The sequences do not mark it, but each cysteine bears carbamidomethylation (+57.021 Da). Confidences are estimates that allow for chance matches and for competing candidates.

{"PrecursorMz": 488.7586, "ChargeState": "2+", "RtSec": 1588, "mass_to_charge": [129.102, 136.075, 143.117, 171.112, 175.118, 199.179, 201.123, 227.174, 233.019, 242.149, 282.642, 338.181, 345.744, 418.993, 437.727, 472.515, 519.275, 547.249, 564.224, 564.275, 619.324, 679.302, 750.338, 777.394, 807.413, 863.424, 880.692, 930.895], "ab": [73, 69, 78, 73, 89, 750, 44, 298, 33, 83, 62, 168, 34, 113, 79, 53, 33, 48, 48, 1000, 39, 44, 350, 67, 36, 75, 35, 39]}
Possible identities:
1. LLADPEYR	secure
PTMs: none | Molecular formula: C44H69N11O14 | Precursor error: +0.1 ppm | Intensity explained: 75% | Cleavages seen: 6 of 7 | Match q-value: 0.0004 | Protein match: D-amino acid aminohydrolase (MSMEI_5982, I7FMA8) | Protein positions: 348-355 | Organism: Mycolicibacterium smegmatis | Residues whose order the peaks leave open: P5-E6
Fragment annotation:
mz,ion
175.118,y1
338.181,y2
564.275,y4
282.642,y4++
679.302,y5
750.338,y6
863.424,y7
227.174,b2
547.249,y4-NH3
199.179,a2
136.075,imm(Y)

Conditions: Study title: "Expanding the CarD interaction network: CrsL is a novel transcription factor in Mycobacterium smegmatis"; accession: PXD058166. organism=Mycolicibacterium smegmatis. Sample conditions: material: cells; genotype: ApeB-FLAG; treatment: anhydrotetracycline induction; dose: 10 ng/mL anhydrotetracycline; time: stationary phase (24 h); medium: Middlebrook 7H9 with 0.2% glycerol and 0.05% Tween 80; extract: anti-FLAG immunoprecipitation eluate. enzyme=trypsin. Note that the data were acquired on Orbitrap Fusion Lumos with HCD fragmentation.